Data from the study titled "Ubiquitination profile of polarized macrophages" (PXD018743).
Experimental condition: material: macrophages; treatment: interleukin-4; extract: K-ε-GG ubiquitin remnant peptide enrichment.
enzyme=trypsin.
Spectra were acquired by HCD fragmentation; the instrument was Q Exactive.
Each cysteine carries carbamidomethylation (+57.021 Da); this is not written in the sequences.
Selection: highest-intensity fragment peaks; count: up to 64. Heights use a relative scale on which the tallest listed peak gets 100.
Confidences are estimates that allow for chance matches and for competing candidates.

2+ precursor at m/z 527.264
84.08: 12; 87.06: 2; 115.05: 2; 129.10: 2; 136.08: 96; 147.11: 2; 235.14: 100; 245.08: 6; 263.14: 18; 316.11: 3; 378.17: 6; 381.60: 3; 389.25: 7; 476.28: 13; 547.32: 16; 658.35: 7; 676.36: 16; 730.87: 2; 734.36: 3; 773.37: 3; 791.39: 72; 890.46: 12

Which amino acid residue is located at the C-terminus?
The residue is lysine (K).

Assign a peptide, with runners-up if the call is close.
YVDEASK[GG]K [99%]

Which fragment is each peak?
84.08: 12 immonium K-NH3; 87.06: 2 ?; 115.05: 2 ?; 129.10: 2 y1-H2O; 136.08: 96 immonium Y; 147.11: 2 y1; 235.14: 100 a2; 245.08: 6 int(DE); 263.14: 18 b2; 316.11: 3 int(DEA); 378.17: 6 b3; 381.60: 3 ?; 389.25: 7 y2; 476.28: 13 y3; 547.32: 16 y4; 658.35: 7 y5-H2O; 676.36: 16 y5; 730.87: 2 ?; 734.36: 3 ?; 773.37: 3 y6-H2O; 791.39: 72 y6; 890.46: 12 y7

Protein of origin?
Small ribosomal subunit protein uS9 (Rps16, P14131), residues 99 to 106.